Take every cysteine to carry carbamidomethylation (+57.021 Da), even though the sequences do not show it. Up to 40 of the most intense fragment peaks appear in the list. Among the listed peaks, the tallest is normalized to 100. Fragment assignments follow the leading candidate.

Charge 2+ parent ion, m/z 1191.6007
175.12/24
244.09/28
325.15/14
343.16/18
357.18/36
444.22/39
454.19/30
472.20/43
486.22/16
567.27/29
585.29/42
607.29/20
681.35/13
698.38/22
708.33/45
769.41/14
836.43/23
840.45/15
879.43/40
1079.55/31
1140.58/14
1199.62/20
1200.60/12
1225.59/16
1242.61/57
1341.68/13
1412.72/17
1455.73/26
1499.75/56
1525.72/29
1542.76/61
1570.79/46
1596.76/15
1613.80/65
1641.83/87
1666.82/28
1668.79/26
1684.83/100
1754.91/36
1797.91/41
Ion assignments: 175.12 y1, 444.22 y4, 607.29 y5, 708.33 y6, 879.43 y7, 1079.55 y9, 1242.61 y10, 1341.68 y11, 1455.73 y12, 1542.76 y13, 1613.80 y14, 1684.83 y15, 1797.91 y16, 343.16 b3, 472.20 b4, 585.29 b5, 698.38 b6, 769.41 b7, 840.45 b8, 1140.58 b11, 1225.59 y10-NH3, 1525.72 y13-NH3, 1596.76 y14-NH3, 1666.82 y15-H2O, 325.15 b3-H2O, 454.19 b4-H2O, 567.27 b5-H2O, 681.35 b6-NH3, 244.09 int. NE, 357.18 int. NEL
Candidates:
* EVNELIAASNVYTVK[+43.0058]TYGPDR	0.90
Formula: C104H164N28O36 | Error: +0.2 ppm | Explained intensity: 74% | Bonds covered: 15 of 20

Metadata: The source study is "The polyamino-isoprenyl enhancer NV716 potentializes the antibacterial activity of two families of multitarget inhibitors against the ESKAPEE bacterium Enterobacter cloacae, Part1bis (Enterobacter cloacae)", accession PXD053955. Species of origin: Enterobacter cloacae. The sample: strain: ATCC 23355; material: cell lysate; extract: streptavidin enrichment of click-labelled proteins. Protease used: trypsin. The peptides were measured on Q Exactive Plus. Note that fragments of known charge are reported as if singly charged.